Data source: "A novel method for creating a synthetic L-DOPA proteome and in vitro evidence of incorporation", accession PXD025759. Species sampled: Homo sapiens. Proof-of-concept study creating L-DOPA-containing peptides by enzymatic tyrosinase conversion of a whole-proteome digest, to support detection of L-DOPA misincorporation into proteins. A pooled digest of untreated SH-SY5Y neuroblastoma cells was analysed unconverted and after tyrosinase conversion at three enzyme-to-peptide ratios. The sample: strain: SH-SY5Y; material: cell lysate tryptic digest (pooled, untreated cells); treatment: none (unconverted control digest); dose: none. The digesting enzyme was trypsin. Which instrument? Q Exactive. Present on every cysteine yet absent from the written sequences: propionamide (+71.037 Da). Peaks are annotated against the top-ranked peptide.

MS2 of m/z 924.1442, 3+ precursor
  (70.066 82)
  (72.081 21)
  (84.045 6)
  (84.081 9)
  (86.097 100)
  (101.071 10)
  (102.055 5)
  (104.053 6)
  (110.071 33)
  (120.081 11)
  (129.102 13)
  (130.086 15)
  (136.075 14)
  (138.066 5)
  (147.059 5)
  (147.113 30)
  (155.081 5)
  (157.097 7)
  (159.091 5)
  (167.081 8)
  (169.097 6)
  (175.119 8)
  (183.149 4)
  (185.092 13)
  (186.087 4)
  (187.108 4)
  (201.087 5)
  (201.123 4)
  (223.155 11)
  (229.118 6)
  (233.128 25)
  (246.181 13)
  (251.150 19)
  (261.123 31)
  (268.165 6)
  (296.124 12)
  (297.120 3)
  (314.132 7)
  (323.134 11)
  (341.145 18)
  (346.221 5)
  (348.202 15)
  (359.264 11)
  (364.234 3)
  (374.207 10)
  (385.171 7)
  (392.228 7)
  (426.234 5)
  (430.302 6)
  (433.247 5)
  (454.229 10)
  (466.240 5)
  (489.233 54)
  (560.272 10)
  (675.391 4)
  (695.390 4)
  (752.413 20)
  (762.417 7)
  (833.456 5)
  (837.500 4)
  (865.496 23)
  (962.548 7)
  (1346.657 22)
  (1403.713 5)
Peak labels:
70.07 → Imm-P
72.08 → Imm-V
84.05 → Imm-E-18
84.08 → Imm-K-17
86.10 → Imm-L/I
102.06 → Imm-E
104.05 → Imm-M
110.07 → Imm-H
129.10 → y1-18
130.09 → y1-17
136.08 → Imm-Y
147.11 → y1
157.10 → int PS-28
167.08 → int PS-18
169.10 → int AP
185.09 → int PS
201.09 → int EA
201.12 → int LS
223.16 → a2
229.12 → int LD
233.13 → int PY-28
246.18 → y2
251.15 → b2
261.12 → int PY
268.17 → int GIP
296.12 → int PSE-18
314.13 → int PSE
346.22 → b3-18
348.20 → b6(2+)
359.26 → y3
364.23 → b3
374.21 → int IPY
385.17 → int APSE
430.30 → y4
433.25 → b8(2+)
489.23 → int PYLD
560.27 → int PYLDA
675.39 → y6
695.39 → b6
752.41 → b7
762.42 → y7
833.46 → y8
837.50 → a8
865.50 → b8
962.55 → b9
1346.66 → y13
Call: HLLSLMGIPYLDAPSEAEASCAALVK (prob. 99%)
Elemental formula: C123H200N30O38S2
Calculated monoisotopic mass: 2769.4081 Da
Intensity explained: 85%
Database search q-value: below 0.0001
Source protein: Flap endonuclease 1 (FEN1, P39748)
Residues: 143-168
Taxon: Homo sapiens
Observed mass: 2769.411 Da
Order not fixed by the main ion series: H1-L2, S4-M6, Y10-A13, P14-E18, C21-A22